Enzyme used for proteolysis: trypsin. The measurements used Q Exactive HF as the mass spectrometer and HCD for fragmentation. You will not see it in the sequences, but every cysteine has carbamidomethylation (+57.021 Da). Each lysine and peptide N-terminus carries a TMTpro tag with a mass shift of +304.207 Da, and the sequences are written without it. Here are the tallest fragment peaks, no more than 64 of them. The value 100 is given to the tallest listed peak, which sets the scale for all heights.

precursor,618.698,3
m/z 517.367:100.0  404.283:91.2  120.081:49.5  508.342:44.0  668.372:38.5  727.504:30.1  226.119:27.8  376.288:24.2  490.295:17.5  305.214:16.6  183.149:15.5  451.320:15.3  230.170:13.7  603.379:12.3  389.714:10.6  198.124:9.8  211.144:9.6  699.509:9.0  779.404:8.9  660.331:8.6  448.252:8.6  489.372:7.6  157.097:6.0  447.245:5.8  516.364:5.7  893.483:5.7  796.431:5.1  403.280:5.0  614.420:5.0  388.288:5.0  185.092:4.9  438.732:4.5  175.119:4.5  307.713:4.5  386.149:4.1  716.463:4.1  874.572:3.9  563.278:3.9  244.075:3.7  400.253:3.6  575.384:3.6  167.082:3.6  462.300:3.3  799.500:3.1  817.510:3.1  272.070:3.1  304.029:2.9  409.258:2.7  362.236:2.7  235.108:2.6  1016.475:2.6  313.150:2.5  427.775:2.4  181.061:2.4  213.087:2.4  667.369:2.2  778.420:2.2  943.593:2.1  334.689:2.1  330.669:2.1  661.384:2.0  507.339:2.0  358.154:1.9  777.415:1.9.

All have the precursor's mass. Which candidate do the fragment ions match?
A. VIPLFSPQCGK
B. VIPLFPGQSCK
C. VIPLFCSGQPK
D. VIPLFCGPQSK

Answer: A

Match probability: 99%
Labelled peaks:
m/z 451.320: y_1
m/z 508.342: y_2
m/z 668.372: y_3
m/z 334.689: y_3²⁺
m/z 796.431: y_4
m/z 893.483: y_5
m/z 447.245: y_5²⁺
m/z 404.283: b_1
m/z 517.367: b_2
m/z 614.420: b_3
m/z 727.504: b_4
m/z 874.572: b_5
m/z 778.420: y_4-H2O
m/z 779.404: y_4-NH3
m/z 438.732: y_5-NH3²⁺
m/z 943.593: b_6-H2O
m/z 376.288: a_1
m/z 489.372: a_2
m/z 699.509: a_4
m/z 157.097: int(SP-CO)
m/z 167.082: int(SP-H2O)
m/z 183.149: int(IP-CO)
m/z 185.092: int(SP)
m/z 198.124: int(PQ-CO)
m/z 211.144: int(IP)
m/z 226.119: int(PQ)
m/z 235.108: int(FS)
m/z 313.150: int(SPQ)
m/z 386.149: int(PQC)
m/z 120.081: imm F
m/z 305.214: tag ion
Likely co-fragmented peptide: GQILTMANPIIGNGGAPDTTAR (4+, m/z 618.84): y_1 175.119, y_4 448.252, b_2 490.295, y_5 563.278, b_3 603.379, y_6 660.331, b_4 716.463, b_5 817.510, y_11 1016.475